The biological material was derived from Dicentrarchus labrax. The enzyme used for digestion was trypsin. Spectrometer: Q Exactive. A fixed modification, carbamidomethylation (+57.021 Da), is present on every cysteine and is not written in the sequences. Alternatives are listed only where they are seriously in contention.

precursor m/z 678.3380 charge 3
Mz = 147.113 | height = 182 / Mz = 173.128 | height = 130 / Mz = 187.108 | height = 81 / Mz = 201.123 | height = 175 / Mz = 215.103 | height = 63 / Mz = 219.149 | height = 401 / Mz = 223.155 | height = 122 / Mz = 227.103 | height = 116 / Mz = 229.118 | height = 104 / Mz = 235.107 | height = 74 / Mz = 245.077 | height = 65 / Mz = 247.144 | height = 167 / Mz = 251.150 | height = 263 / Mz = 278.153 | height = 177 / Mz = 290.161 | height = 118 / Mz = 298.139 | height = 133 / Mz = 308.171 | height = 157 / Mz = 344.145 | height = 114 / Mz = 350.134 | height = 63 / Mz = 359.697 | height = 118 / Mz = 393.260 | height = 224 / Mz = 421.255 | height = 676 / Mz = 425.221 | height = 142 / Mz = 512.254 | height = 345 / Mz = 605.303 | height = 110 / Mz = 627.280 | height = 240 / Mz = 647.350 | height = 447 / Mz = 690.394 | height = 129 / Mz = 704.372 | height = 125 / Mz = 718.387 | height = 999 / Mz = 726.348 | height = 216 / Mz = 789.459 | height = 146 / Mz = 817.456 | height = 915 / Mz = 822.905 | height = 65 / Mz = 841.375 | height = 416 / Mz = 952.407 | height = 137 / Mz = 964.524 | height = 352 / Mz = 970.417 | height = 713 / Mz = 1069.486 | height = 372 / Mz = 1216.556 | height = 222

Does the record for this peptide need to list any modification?
The answer is no.

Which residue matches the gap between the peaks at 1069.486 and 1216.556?
The observed gap, 147.070, agrees with the residue mass of phenylalanine (F), 147.068.

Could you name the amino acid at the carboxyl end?
Lysine, symbol K.

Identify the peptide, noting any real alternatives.
  HLGIPEAVFVEDVDSFMK (prob. 99%)

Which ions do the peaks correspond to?
147.11 y1, 187.11 internal DV-CO, 201.12 internal VE-CO, 215.10 internal DV, 219.15 internal VF-CO, 223.16 a2, 227.10 internal PE, 229.12 internal VE, 235.11 internal SF, 245.08 internal ED, 247.14 internal VF, 251.15 b2, 278.15 y2, 290.16 b3-H2O, 298.14 internal PEA, 308.17 b3, 344.15 internal VED, 350.13 internal DSF, 359.70 b7 2+, 393.26 a4, 421.26 b4, 425.22 y3, 512.25 y4, 627.28 y5, 647.35 b6, 690.39 a7, 718.39 b7, 726.35 y6, 789.46 a8, 817.46 b8, 841.38 y7, 952.41 y8-H2O, 964.52 b9, 970.42 y8, 1069.49 y9, 1216.56 y10

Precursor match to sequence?
Using the theoretical m/z of 678.3398, one obtains an error of -2.7 ppm.